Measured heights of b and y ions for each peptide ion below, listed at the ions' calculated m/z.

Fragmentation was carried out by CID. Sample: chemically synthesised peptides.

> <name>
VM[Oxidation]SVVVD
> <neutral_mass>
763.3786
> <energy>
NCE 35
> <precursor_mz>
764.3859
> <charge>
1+
247.111 | 7% (b2),
334.143 | 9% (b3),
433.212 | 30% (b4),
518.282 | 7% (y5),
532.280 | 70% (b5),
631.348 | 100% (b6)

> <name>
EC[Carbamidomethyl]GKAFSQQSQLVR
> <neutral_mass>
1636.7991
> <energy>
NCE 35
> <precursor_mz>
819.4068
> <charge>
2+
274.187 | 4% (y2),
290.081 | 2% (b2),
347.102 | 2% (b3),
387.271 | 9% (y3),
475.197 | 3% (b4),
515.330 | 8% (y4),
546.234 | 9% (b5),
582.312 | 1% (y10(2+)),
602.362 | 27% (y5),
646.359 | 14% (y11(2+)),
674.870 | 59% (y12(2+)),
693.302 | 14% (b6),
730.421 | 29% (y6),
754.886 | 49% (y13(2+)),
780.334 | 6% (b7),
858.479 | 26% (y7),
908.393 | 4% (b8),
945.511 | 90% (y8),
1036.452 | 5% (b9),
1092.580 | 89% (y9),
1123.484 | 2% (b10),
1163.617 | 100% (y10),
1251.542 | 4% (b11),
1291.712 | 2% (y11),
1348.733 | 8% (y12),
1364.626 | 4% (b12),
1463.695 | 13% (b13)

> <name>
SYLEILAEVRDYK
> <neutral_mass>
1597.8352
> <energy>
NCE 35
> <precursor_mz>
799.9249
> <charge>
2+
251.103 | 9% (b2),
310.176 | 42% (y2),
364.187 | 12% (b3),
425.203 | 7% (y3),
493.229 | 24% (b4),
497.272 | 1% (y8(2+)),
553.814 | 6% (y9(2+)),
581.304 | 23% (y4),
587.827 | 2% (b10(2+)),
606.313 | 17% (b5),
618.335 | 6% (y10(2+)),
645.340 | 2% (b11(2+)),
674.877 | 15% (y11(2+)),
680.373 | 44% (y5),
719.397 | 8% (b6),
726.872 | 1% (b12(2+)),
756.409 | 4% (y12(2+)),
790.435 | 4% (b7),
809.415 | 29% (y6),
880.452 | 93% (y7),
919.477 | 6% (b8),
993.536 | 90% (y8),
1018.546 | 2% (b9),
1106.620 | 34% (y9),
1174.647 | 11% (b10),
1235.663 | 17% (y10),
1289.674 | 100% (b11),
1348.747 | 5% (y11),
1452.737 | 14% (b12)

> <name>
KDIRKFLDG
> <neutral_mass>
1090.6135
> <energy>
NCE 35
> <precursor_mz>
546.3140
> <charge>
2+
244.129 | 11% (b2),
304.150 | 2% (y3),
321.208 | 2% (b5(2+)),
357.213 | 6% (b3),
368.211 | 1% (y6(2+)),
394.742 | 2% (b6(2+)),
424.753 | 41% (y7(2+)),
451.219 | 29% (y4),
482.267 | 16% (y8(2+)),
508.798 | 100% (b8(2+)),
513.314 | 14% (b4),
579.314 | 14% (y5),
641.409 | 7% (b5),
735.415 | 27% (y6),
788.478 | 5% (b6),
848.499 | 41% (y7),
901.562 | 2% (b7),
963.526 | 9% (y8)

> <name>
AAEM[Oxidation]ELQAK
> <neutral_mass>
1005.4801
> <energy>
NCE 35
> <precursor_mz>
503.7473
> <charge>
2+
143.081 | 2% (b2),
147.113 | 3% (y1),
218.150 | 38% (y2),
272.124 | 9% (b3),
346.208 | 50% (y3),
368.189 | 3% (y6(2+)),
419.159 | 13% (b4),
432.710 | 100% (y7(2+)),
459.293 | 38% (y4),
468.229 | 53% (y8(2+)),
548.202 | 14% (b5),
588.335 | 40% (y5),
661.286 | 28% (b6),
735.371 | 52% (y6),
789.345 | 33% (b7),
860.382 | 21% (b8),
864.413 | 41% (y7),
935.450 | 2% (y8)

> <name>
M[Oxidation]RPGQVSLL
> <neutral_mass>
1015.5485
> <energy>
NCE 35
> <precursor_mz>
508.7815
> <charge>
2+
245.186 | 11% (y2),
304.144 | 16% (b2),
332.218 | 7% (y3),
343.176 | 4% (b6(2+)),
386.692 | 14% (b7(2+)),
431.286 | 9% (y4),
443.234 | 100% (b8(2+)),
586.277 | 11% (b5),
685.345 | 24% (b6),
713.419 | 24% (y7),
772.377 | 23% (b7),
885.461 | 10% (b8)

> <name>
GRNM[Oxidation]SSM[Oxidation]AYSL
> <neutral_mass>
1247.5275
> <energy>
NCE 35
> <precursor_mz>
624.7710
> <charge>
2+
214.130 | 2% (b2),
219.134 | 25% (y2),
382.197 | 8% (y3),
434.176 | 5% (b8(2+)),
453.234 | 3% (y4),
475.208 | 11% (b4),
515.708 | 54% (b9(2+)),
559.224 | 100% (b10(2+)),
562.240 | 5% (b5),
596.260 | 1% (y10(2+)),
600.270 | 4% (y5),
649.272 | 4% (b6),
687.302 | 3% (y6),
774.334 | 1% (y7),
796.308 | 12% (b7),
867.345 | 24% (b8),
1030.408 | 69% (b9),
1035.412 | 2% (y9),
1117.440 | 2% (b10)

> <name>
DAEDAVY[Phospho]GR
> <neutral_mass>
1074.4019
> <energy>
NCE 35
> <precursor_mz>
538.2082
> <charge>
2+
175.119 | 2% (y1),
187.071 | 9% (b2),
232.140 | 10% (y2),
287.623 | 1% (y4(2+)),
316.114 | 14% (b3),
380.655 | 1% (y6(2+)),
431.141 | 20% (b4),
445.176 | 29% (y7(2+)),
475.170 | 100% (y3),
480.695 | 4% (y8(2+)),
502.178 | 47% (b5),
574.238 | 66% (y4),
601.246 | 53% (b6),
645.276 | 32% (y5),
760.303 | 42% (y6),
844.276 | 11% (b7),
889.345 | 7% (y7),
901.298 | 2% (b8)

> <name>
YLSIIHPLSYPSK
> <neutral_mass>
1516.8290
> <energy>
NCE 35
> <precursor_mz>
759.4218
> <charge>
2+
234.145 | 2% (y2),
277.155 | 8% (b2),
331.198 | 17% (y3),
364.187 | 10% (b3),
464.748 | 4% (y8(2+)),
477.271 | 10% (b4),
494.261 | 9% (y4),
521.290 | 5% (y9(2+)),
577.832 | 11% (y10(2+)),
581.293 | 9% (y5),
590.355 | 8% (b5),
621.348 | 77% (y11(2+)),
642.853 | 1% (b11(2+)),
677.890 | 7% (y12(2+)),
686.369 | 2% (b12(2+)),
694.377 | 7% (y6),
727.414 | 51% (b6),
791.430 | 95% (y7),
824.466 | 2% (b7),
928.489 | 100% (y8),
937.551 | 8% (b8),
1024.583 | 11% (b9),
1041.573 | 54% (y9),
1154.657 | 8% (y10),
1187.646 | 23% (b10),
1241.689 | 30% (y11),
1371.731 | 4% (b12)